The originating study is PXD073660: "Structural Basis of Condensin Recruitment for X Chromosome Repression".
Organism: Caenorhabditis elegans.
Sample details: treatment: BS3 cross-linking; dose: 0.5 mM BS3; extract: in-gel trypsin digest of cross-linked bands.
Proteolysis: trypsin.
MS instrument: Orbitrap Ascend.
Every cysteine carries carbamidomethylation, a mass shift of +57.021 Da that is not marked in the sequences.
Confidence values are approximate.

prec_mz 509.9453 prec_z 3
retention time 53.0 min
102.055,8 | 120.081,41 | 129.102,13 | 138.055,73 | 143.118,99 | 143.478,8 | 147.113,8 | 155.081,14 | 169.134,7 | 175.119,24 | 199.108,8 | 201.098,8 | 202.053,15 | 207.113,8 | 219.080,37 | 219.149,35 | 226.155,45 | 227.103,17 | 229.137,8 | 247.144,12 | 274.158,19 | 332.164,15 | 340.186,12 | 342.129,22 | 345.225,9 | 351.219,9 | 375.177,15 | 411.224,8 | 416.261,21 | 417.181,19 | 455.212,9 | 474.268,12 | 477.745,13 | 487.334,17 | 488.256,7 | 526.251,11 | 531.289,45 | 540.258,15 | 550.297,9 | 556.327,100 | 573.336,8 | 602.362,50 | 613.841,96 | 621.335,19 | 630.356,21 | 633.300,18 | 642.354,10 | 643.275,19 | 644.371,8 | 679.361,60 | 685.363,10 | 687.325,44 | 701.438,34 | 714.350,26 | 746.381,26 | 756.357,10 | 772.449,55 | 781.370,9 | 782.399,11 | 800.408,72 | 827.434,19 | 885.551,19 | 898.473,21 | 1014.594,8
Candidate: unidentified
Precursor neutral mass: 1526.814 Da